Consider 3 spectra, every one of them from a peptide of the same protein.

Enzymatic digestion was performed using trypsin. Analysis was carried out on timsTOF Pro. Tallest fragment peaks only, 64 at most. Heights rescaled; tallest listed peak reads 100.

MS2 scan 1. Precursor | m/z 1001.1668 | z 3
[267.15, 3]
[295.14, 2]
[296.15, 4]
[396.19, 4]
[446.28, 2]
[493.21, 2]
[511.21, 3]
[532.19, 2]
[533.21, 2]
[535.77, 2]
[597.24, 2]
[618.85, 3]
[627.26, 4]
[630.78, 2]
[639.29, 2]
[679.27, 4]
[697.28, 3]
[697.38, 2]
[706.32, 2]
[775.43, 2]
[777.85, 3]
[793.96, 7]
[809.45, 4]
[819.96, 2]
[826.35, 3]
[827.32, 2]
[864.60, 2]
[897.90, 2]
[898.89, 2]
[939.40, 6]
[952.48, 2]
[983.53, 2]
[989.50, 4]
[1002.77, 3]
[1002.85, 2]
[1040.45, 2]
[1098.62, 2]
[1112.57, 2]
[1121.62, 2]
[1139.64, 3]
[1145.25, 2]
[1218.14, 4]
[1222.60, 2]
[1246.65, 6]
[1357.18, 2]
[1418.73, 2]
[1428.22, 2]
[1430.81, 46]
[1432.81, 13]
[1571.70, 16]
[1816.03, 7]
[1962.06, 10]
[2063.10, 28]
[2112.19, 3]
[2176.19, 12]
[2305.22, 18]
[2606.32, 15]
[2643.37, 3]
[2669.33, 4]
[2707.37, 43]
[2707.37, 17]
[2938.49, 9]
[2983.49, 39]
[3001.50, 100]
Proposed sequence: FFTDGEELTM(+15.99)DLRPPPPGPLSEILWK (prob. 0.99)
Ions assigned: 446.28 is y3, 775.43 is y6, 1139.64 is y10, 618.85 is y11++, 1430.81 is y13, 793.96 is y14++, 1962.06 is y17, 2063.10 is y18, 2176.19 is y19, 2305.22 is y20, 2606.32 is y23, 2707.37 is y24, 295.14 is b2, 396.19 is b3, 511.21 is b4, 697.28 is b6, 939.40 is b8, 1040.45 is b9, 1571.70 is b13, 2669.33 is b24, 1428.22 is b25++, 1121.62 is y10-H2O, 2112.19 is y19-CH4SO, 2643.37 is y24-CH4SO, 1418.73 is y25-H2O++, 493.21 is b4-H2O, 679.27 is b6-H2O, 777.85 is b13-NH3++, 267.15 is a2, 3001.50 is precursor

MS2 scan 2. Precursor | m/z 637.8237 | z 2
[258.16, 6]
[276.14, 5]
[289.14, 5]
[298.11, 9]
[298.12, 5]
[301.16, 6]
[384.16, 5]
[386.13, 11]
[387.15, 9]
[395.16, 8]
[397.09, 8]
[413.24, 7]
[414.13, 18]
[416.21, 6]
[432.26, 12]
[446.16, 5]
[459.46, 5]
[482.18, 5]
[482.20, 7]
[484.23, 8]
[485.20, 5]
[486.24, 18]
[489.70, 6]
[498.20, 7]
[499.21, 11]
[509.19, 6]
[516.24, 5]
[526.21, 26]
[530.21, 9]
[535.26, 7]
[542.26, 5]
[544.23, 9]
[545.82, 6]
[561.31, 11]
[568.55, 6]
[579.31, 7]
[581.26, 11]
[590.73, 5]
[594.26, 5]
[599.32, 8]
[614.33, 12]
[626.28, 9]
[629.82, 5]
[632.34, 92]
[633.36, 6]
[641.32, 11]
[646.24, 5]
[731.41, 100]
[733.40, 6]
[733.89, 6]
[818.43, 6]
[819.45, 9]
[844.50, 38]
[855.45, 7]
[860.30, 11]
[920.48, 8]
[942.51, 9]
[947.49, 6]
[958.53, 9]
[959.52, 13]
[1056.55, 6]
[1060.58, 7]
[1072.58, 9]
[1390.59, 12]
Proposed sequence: SDNNLVAEWVK (prob. 0.99)
Ions assigned: 432.26 is y3, 561.31 is y4, 632.34 is y5, 731.41 is y6, 844.50 is y7, 958.53 is y8, 1072.58 is y9, 544.23 is b5, 614.33 is y5-H2O, 414.13 is b4-NH3, 626.28 is b6-NH3, 413.24 is int. LVAE, 486.24 is int. VAEW

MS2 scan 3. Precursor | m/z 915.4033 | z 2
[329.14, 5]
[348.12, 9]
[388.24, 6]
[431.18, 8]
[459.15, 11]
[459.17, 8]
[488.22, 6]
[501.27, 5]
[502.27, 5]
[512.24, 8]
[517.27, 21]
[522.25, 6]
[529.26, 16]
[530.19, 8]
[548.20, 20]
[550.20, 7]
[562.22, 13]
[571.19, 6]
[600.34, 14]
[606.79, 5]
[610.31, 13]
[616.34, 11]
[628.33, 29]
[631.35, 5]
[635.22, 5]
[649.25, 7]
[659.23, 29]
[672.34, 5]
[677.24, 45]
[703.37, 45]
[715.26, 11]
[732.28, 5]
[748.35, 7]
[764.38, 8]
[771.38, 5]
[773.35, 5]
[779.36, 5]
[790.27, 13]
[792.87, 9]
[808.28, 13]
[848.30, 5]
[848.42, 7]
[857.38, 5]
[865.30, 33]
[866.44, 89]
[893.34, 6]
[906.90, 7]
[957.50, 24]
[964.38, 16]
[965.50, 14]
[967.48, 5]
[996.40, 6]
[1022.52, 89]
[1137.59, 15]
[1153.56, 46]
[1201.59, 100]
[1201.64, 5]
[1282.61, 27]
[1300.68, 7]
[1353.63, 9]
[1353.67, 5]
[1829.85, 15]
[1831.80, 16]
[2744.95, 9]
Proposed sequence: DMTEAEMGVYSVEVNR (prob. 0.99)
Ions assigned: 388.24 is y3, 517.27 is y4, 616.34 is y5, 703.37 is y6, 866.44 is y7, 965.50 is y8, 1022.52 is y9, 1153.56 is y10, 1282.61 is y11, 1353.63 is y12, 348.12 is b3, 548.20 is b5, 677.24 is b6, 808.28 is b7, 865.30 is b8, 964.38 is b9, 848.42 is y7-H2O, 459.15 is b4-H2O, 530.19 is b5-H2O, 659.23 is b6-H2O, 790.27 is b7-H2O, 649.25 is a6, 906.90 is precursor-NH3++, 431.18 is int. TEAE

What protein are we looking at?
Ig-like domain-containing protein (A0A8C9X9D2, Sander lucioperca).

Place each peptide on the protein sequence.
FFTDGEELTMDLRPPPPGPLSEILWK (26-51), SDNNLVAEWVK (52-62), DMTEAEMGVYSVEVNR (90-105).

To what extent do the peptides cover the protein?
21%, that is 53 of 254 residues.